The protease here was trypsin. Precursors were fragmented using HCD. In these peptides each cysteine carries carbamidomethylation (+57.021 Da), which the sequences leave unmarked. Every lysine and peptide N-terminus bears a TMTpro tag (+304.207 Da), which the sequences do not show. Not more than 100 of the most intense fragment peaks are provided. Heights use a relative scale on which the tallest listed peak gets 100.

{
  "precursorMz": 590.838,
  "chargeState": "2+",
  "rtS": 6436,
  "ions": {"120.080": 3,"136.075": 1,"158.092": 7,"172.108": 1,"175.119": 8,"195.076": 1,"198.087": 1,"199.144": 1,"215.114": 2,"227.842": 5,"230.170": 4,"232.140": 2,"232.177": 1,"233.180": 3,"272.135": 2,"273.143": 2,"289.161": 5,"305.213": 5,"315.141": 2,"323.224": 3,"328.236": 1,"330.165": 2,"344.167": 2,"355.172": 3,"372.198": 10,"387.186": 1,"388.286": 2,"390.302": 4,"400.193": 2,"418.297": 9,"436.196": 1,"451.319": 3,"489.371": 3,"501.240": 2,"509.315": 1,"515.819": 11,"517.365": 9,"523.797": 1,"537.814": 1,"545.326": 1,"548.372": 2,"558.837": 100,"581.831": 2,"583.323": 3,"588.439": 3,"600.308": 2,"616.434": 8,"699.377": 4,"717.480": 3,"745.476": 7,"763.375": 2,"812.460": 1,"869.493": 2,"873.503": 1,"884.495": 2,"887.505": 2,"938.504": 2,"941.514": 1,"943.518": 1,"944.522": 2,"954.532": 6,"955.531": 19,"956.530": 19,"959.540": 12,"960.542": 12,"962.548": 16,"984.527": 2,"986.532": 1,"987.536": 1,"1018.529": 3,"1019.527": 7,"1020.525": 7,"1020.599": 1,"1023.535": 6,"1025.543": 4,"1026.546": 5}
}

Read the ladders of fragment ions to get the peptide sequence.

The precursor has m/z 590.838 and charge 2+, which gives a neutral mass of 1179.661 Da.

y series (read from the C-terminus; start 19.018, water plus a proton):
y1 175.119: +156.101 = R
y2 232.140: +57.021 = G
y3 289.161: +57.021 = G
y4 436.196: +147.035 = M(+15.99)
y? 763.375: +327.179 = an open gap
Delta mass, final y ion to intact peptide (MH+): 417.29 = L/I with the terminal +304.21

b ladder, read from the N-terminal end, beginning with a proton (1.007):
b1 418.297: +417.290 = L/I with the terminal +304.21
b2 517.365: +99.068 = V
b3 616.434: +99.069 = V
b4 745.476: +129.042 = E

Answer: the peptide is LVVEM[+15.9949]GGR, with calculated mass 1179.661 Da. The steps do not tell L from I, so the letters chosen there are not shown by the ladders.

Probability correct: 99%
Fragment ions:
ion	m/z
y1	175.119
y2	232.140
y3	289.161
y4	436.196
y7	763.375
b1	418.297
b2	517.365
b3	616.434
b4	745.476
y1-17	158.092
y2-17	215.114
y3-17	272.135
y4-64	372.198
y5-64	501.240
y6-64	600.308
y7-64	699.377
a1	390.302
a2	489.371
a3	588.439
a4	717.480
precursor-64^2	558.837
precursor-18^2	581.831
tag ion	305.213